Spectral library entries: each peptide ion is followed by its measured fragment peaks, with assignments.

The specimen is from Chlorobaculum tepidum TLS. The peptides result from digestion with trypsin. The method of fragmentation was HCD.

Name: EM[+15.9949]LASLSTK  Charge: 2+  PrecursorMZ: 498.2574
181.061 (38); 182.068 (10); 184.071 (9); 185.092 (10); 185.128 (9); 195.076 (58); 196.060 (34); 197.165 (15); 202.082 (27); 213.087 (20) "b2-CH4SO"
217.133 (9); 221.092 (14); 230.150 (10) "y2-H2O"; 246.181 (36); 248.160 (38) "y2"; 251.150 (40); 254.150 (10) "internal-LAS-H2O"; 259.075 (100) "b2-H2O"; 262.086 (39); 272.161 (11) "internal-LAS"
277.085 (19) "b2"; 280.166 (15); 282.145 (9); 294.181 (11); 335.193 (53) "y3"; 338.182 (24); 344.164 (12); 352.198 (14); 372.159 (39) "b3-H2O"; 391.234 (42)
402.727 (9); 438.246 (23); 448.277 (15) "y4"; 448.711 (14); 456.785 (12); 462.272 (26); 473.764 (25); 480.293 (17); 517.282 (16); 523.298 (9)
525.315 (19); 535.308 (68) "y5"; 553.317 (14); 565.791 (12); 574.302 (11); 606.346 (84) "y6"; 610.367 (28); 634.319 (54); 645.886 (22); 682.359 (10)
689.400 (14); 694.395 (13); 719.430 (95) "y7"; 723.378 (18); 733.387 (37); 752.393 (30); 753.396 (95); 804.445 (12); 830.454 (9); 865.477 (11)
866.479 (55); 875.487 (13); 946.533 (14); 974.551 (15)
Match probability: 0.99

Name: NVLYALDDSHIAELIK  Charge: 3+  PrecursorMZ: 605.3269
180.102 (17); 185.128 (8) "internal-AL"; 186.124 (100) "a2"; 197.129 (8); 207.113 (8) "internal-YA-CO"; 214.119 (39) "b2"; 215.140 (4); 235.108 (13) "internal-YA"; 249.160 (24) "internal-LY-CO"; 260.197 (10) "y2"
261.127 (5); 262.140 (7); 268.166 (5); 277.155 (24) "internal-LY"; 318.149 (7); 322.140 (8); 327.203 (15) "b3"; 348.193 (16) "internal-LYA"; 373.283 (8) "y3"; 405.213 (4)
435.197 (4); 506.262 (6); 568.237 (4); 570.802 (8) "y10^2"; 573.362 (13) "y5"; 587.322 (6); 627.343 (13) "y11^2"; 639.278 (5); 649.408 (5); 651.350 (4)
662.862 (26) "y12^2"; 686.450 (8) "y6"; 728.387 (13); 735.405 (11); 744.394 (20) "y13^2"; 752.361 (8); 764.375 (4); 768.322 (9); 778.449 (11); 822.425 (9)
823.508 (5) "y7"; 833.417 (5); 857.951 (4); 858.449 (6); 881.402 (10); 891.528 (5); 910.539 (10) "y8"; 948.555 (21); 952.459 (4); 980.483 (6)
994.480 (5); 1001.630 (5); 1025.565 (11) "y9"; 1060.545 (5); 1065.528 (6); 1115.505 (7); 1140.596 (29) "y10"; 1178.603 (6); 1228.593 (12); 1253.679 (12) "y11"
1324.718 (10) "y12"; 1341.691 (5); 1358.701 (4); 1497.765 (6)
Match probability: 0.99

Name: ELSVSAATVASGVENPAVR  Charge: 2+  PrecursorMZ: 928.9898
215.139 (28) "a2"; 220.980 (9); 225.123 (21) "b2-H2O"; 243.134 (16) "b2"; 252.519 (9); 263.269 (9); 270.108 (12); 294.144 (17); 312.156 (27) "b3-H2O"; 323.174 (9)
330.166 (14) "b3"; 339.128 (10); 370.140 (12); 411.225 (11) "b4-H2O"; 428.997 (10); 442.276 (28) "y4"; 481.331 (10); 491.572 (13); 556.320 (34) "y5"; 630.296 (10)
685.361 (16) "y6"; 841.452 (32) "y8"; 865.512 (21); 999.522 (100) "y10"; 1090.257 (11); 1098.587 (49) "y11"; 1199.638 (54) "y12"; 1267.600 (20); 1270.672 (45) "y13"; 1341.710 (16) "y14"
1396.655 (14); 1428.747 (35) "y15"; 1429.743 (48) "y15 isotope"
Match probability: 0.99

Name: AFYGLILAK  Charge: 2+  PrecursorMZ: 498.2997
180.233 (1); 185.128 (1) "internal-LA"; 191.118 (100) "a2"; 193.098 (1) "internal-YG-CO"; 197.128 (1); 199.180 (4) "internal-LI-CO"; 200.139 (3) "y2-H2O"; 209.297 (1); 212.860 (1); 215.514 (1)
218.150 (15) "y2"; 219.113 (19) "b2"; 221.092 (9) "internal-YG"; 227.175 (3) "internal-LI"; 239.086 (1); 242.150 (1); 265.060 (1); 281.059 (1); 283.145 (7); 284.197 (16) "internal-GLI"
289.155 (3); 298.212 (2) "internal-ILA"; 310.211 (1); 318.332 (1); 327.239 (1); 331.234 (26) "y3"; 334.176 (25) "internal-YGL"; 340.257 (1) "internal-LIL"; 355.234 (5); 368.161 (1) "internal-FYG"
369.285 (2); 397.281 (7) "internal-GLIL"; 402.239 (3); 405.214 (4); 419.265 (11); 431.375 (1); 440.323 (3); 444.318 (12) "y4"; 447.260 (14) "internal-YGLI"; 468.317 (5)
473.275 (2); 490.302 (4); 515.327 (2); 518.298 (5); 520.799 (2); 524.290 (1); 532.349 (4); 557.402 (5) "y5"; 560.343 (4); 586.361 (2)
603.386 (2); 614.423 (41) "y6"; 631.383 (3); 777.486 (57) "y7"; 919.143 (1); 924.551 (3) "y8"
Match probability: 0.99

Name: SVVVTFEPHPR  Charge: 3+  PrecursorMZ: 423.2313
183.113 (4) "internal-VT-H2O"; 185.165 (4); 187.108 (32) "b2"; 195.077 (6); 197.129 (4); 199.144 (15) "internal-VV"; 199.181 (3); 201.124 (8) "internal-VT"; 207.124 (4) "internal-PH-CO"; 212.103 (11)
212.140 (3); 213.087 (5); 221.129 (38) "internal-TF-CO"; 227.103 (2) "internal-EP"; 230.114 (2); 231.113 (3) "internal-TF-H2O"; 235.119 (12) "internal-PH"; 240.098 (4); 241.082 (5); 244.166 (6)
249.124 (20) "internal-TF"; 249.160 (3); 253.646 (10) "y4^2"; 255.146 (9) "y2-NH3"; 267.134 (3); 272.172 (27) "y2"; 277.119 (6) "internal-FE"; 282.182 (4) "internal-VVT-H2O"; 286.177 (5) "b3"; 287.136 (2)
300.193 (4) "internal-VVT"; 304.162 (11); 309.161 (5) "y5-H2O^2"; 330.182 (5); 335.175 (4); 345.224 (4); 359.203 (6); 378.167 (5) "internal-TFE"; 383.193 (3); 392.204 (4) "y3-NH3"
401.179 (6); 409.231 (6) "y3"; 410.204 (3); 413.725 (12); 417.246 (19); 419.246 (3); 442.225 (3) "y7^2"; 458.309 (2); 489.257 (5) "y4-NH3"; 506.284 (100) "y4"
530.331 (3); 548.214 (3); 587.352 (23); 605.308 (2); 612.279 (2); 617.316 (8) "y5-H2O"; 632.344 (3); 635.327 (23) "y5"; 716.396 (4); 782.395 (30) "y6"
839.417 (3); 866.419 (4) "y7-NH3"; 883.442 (51) "y7"; 982.511 (5) "y8"
Match probability: 0.99